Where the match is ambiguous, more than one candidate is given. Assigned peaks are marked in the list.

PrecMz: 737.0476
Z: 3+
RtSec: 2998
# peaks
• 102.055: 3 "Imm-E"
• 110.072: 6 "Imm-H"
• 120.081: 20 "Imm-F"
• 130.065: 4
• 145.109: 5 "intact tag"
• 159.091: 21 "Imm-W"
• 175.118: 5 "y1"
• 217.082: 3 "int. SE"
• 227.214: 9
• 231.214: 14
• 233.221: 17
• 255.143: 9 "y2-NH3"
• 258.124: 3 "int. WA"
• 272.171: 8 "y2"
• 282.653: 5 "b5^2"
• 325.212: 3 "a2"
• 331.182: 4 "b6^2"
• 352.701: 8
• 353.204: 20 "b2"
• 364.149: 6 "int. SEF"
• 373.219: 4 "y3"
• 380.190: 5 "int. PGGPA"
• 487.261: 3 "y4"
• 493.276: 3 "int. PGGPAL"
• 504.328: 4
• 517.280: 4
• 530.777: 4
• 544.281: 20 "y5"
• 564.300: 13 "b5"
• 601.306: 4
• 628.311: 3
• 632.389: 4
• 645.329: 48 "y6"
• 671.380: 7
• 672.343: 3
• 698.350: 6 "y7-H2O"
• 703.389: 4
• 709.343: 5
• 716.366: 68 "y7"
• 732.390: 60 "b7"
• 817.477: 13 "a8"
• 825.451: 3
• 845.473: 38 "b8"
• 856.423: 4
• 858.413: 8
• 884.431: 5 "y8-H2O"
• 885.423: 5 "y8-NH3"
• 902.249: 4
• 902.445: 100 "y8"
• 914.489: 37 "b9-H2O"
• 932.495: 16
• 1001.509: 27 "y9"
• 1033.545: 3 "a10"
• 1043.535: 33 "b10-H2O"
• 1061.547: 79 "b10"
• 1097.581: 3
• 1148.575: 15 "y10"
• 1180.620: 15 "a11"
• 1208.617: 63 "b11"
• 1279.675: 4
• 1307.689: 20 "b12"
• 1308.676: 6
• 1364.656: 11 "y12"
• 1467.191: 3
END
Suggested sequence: [+144.1021]-AHPGGPALSEFVWATGNTPR, probability 0.99
PTMs: an iTRAQ 4-plex tag on the N-terminus | Monoisotopic mass: 2208.1198 Da | Precursor error: +0.5 ppm | Bonds covered: 15 of 19

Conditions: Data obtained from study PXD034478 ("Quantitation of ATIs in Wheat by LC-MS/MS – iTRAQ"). Species listed for the study: Triticum aestivum and Triticum turgidum subsp. durum. Flour extracted with 50% 1-propanol/Tris/DTT (total extractable protein), acetone precipitation, trypsin digestion, iTRAQ 4-plex labelling, high-pH RP fractionation into 12 fractions, nanoLC on PepMap C18 with Q Exactive HF DDA. Conditions of this sample: material: wholemeal flour (grain); extract: total extractable protein (50% 1-propanol, Tris-HCl, DTT), tryptic peptides; itraq mix: control cultivar (114, 116) and ATI-silenced line (115, 117). Proteins were subjected to digestion with trypsin. Data acquired on Q Exactive HF.